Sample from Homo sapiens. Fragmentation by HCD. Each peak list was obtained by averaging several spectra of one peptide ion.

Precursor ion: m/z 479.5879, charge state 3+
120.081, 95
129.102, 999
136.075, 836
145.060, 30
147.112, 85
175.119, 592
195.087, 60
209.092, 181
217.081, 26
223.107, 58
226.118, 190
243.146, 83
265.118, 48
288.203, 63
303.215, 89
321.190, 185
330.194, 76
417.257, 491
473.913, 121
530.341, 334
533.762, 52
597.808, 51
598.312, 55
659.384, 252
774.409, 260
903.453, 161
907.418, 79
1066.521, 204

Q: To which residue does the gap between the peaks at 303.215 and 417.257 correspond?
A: The two peaks differ by 114.042; this matches asparagine (N), residue mass 114.043.

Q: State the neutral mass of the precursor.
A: The neutral mass is 1435.742 Da, from (m/z − 1.00728) × 3.

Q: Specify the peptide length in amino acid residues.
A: Residue count: 11.

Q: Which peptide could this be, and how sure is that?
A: KNKYEDEINKR [99%]

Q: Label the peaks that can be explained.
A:
* 136.075 = Y immonium
* 175.119 = y1
* 226.118 = b2-NH3
* 243.146 = b2
* 303.215 = y2
* 321.190 = y5-H2O^2
* 330.194 = y5^2
* 417.257 = y3
* 473.913 = precursor-NH3^3
* 530.341 = y4
* 533.762 = y8^2
* 597.808 = y9^2
* 598.312 = y9^2 13C
* 659.384 = y5
* 774.409 = y6
* 903.453 = y7
* 907.418 = b7
* 1066.521 = y8

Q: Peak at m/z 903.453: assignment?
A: The signal at m/z 903.453 corresponds to y7, namely the last 7 residues (EDEINKR), charge 1+.